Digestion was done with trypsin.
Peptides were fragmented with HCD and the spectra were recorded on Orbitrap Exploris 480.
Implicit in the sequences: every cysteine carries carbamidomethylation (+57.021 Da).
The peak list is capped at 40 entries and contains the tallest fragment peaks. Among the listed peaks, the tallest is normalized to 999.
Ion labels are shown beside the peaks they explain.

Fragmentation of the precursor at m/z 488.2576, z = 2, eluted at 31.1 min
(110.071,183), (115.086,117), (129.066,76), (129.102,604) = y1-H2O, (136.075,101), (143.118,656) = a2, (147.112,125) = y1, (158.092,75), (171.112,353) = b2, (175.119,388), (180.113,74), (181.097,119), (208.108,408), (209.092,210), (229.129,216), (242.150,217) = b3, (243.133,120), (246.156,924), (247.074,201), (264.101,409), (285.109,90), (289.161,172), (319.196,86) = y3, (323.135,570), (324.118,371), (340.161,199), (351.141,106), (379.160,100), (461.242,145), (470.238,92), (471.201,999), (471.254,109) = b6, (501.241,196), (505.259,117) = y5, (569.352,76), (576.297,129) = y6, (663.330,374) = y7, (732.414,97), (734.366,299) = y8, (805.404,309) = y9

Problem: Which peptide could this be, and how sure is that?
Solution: {"GLAASAGETAK": "99%"}

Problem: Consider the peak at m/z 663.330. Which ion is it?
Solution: The peak at m/z 663.330 belongs to y7, i.e. the last 7 residues (SAGETAK), charge 1+.

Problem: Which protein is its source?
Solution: Seed biotin-containing protein SBP65 (SBP65, Q39846, Glycine max), residues 414 to 424; it is shared, with other genes numbering 2.